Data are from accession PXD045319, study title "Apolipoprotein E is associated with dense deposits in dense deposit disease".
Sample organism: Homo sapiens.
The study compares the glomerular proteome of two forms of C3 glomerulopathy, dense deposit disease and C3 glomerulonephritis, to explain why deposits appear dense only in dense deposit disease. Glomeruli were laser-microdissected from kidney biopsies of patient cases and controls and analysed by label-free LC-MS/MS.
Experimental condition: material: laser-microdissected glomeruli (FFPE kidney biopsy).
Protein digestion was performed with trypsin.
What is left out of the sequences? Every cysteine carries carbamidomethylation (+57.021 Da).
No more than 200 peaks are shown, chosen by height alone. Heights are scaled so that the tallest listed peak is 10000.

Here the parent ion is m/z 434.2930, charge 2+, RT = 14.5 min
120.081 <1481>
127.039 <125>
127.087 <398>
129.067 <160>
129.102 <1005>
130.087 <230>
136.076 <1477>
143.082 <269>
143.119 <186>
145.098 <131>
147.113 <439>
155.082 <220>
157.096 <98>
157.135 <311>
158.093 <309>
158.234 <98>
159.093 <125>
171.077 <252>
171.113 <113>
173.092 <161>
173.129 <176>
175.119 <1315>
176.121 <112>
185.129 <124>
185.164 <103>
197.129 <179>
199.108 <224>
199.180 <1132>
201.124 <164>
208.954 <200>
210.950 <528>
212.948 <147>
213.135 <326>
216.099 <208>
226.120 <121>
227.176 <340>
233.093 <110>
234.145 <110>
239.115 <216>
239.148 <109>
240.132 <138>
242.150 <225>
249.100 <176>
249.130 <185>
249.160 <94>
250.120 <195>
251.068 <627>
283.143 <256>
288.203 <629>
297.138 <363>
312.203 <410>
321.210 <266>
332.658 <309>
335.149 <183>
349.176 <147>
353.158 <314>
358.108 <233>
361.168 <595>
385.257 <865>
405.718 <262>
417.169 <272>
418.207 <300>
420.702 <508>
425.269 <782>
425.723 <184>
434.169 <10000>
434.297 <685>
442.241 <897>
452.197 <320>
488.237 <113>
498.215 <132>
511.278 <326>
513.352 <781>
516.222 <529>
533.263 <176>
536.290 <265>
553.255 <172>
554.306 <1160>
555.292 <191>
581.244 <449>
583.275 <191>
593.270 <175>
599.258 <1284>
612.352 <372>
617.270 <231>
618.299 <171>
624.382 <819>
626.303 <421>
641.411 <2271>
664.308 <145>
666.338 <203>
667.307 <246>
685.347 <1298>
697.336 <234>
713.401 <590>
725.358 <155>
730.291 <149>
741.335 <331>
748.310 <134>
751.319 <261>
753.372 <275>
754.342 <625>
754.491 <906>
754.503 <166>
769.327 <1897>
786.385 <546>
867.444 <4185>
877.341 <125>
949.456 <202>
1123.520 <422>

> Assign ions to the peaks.
ion	m/z
y1+	175.12
y2+	288.20
y3+	385.26
y4+	513.35
y5+	641.41
y5++	321.21
y6+	754.49
b2+	227.18
y1-NH3+	158.09
y5-NH3+	624.38
a2+	199.18
parent++	434.30
y1+ 13C	176.12

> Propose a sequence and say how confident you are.
LLQKPLR
Confidence: almost certain, 99%
Looks chimeric with: HTNYTMEHIR (3+, m/z 434.54): b2+ 239.12, b3+ 353.16, b4+ 516.22, y4+ 554.31, b5+ 617.27, y5+ 685.35, b6+ 748.31, y7+ 949.46